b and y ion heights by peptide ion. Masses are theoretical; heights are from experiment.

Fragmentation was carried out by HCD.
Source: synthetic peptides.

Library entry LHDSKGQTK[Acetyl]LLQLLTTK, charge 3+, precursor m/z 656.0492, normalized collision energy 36
(147.1128 539) "y1";(248.1605 509) "y2";(251.1503 999) "b2";(349.2082 549) "y3"
(366.1772 230) "b3";(453.2092 70) "b4";(462.2922 360) "y4";(519.2723 310) "b9++"
(575.3763 330) "y5";(575.8144 390) "b10++";(581.3042 60) "b5";(632.3564 230) "b11++"
(696.3857 280) "b12++";(703.4349 230) "y6";(800.9852 70) "y14++";(816.5189 599) "y7"
(858.4987 160) "y15++";(867.4319 100) "b8";(929.6030 420) "y8";(1037.5375 170) "b9"
(1099.7085 60) "y9";(1200.7562 70) "y10";(1385.8362 70) "y12"

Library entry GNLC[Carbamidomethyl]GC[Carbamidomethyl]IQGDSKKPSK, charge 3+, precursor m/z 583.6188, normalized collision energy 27
(147.1128 40) "y1";(172.0717 390) "b2";(234.1448 10) "y2";(285.1557 310) "b3"
(331.1976 90) "y3";(337.7134 30) "y6++";(423.7376 30) "y8++";(445.1864 40) "b4"
(459.2926 30) "y4";(487.7669 30) "y9++";(544.3090 70) "y10++";(624.3243 70) "y11++"
(652.8350 969) "y12++";(674.4196 30) "y6";(732.8503 999) "y13++";(789.3923 330) "y14++"
(846.4680 40) "y8";(974.5266 20) "y9";(1087.6106 10) "y10"

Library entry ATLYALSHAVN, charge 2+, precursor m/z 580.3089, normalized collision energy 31
(133.0608 999) "y1";(173.0921 353) "b2";(232.1292 71) "y2";(286.1761 121) "b3"
(303.1663 30) "y3";(429.2294 141) "b8++";(437.7245 30) "y8++";(440.2252 232) "y4"
(449.2395 71) "b4";(520.2766 50) "b5";(527.2573 262) "y5";(633.3607 30) "b6"
(640.3413 282) "y6";(711.3784 596) "y7";(720.3926 30) "b7";(857.4516 172) "b8"
(874.4418 605) "y8";(928.4887 383) "b9";(987.5258 121) "y9";(1027.5571 202) "b10"

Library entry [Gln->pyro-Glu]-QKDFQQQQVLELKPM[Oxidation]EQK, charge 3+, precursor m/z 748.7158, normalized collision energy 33
(147.1128 140) "y1";(240.1343 350) "b2";(275.1714 140) "y2";(355.1612 360) "b3"
(379.6770 20) "b6++";(388.7022 60) "y6++";(404.2140 70) "y3";(443.7063 140) "b7++"
(502.2296 260) "b4";(507.7356 210) "b8++";(509.7655 20) "y8++";(551.2494 30) "y4"
(557.2698 70) "b9++";(566.3076 130) "y9++";(630.2882 280) "b5";(648.3021 999) "y5"
(743.9003 30) "y12++";(758.3468 220) "b6";(776.3971 250) "y6";(798.9227 20) "b13++"
(807.9296 40) "y13++";(886.4053 170) "b7";(889.4811 160) "y7";(945.4931 20) "y15++"
(985.4880 40) "b16++";(1014.4639 160) "b8";(1018.5237 170) "y8";(1113.5323 120) "b9"
(1131.6078 190) "y9";(1226.6165 30) "b10";(1230.6763 60) "y10"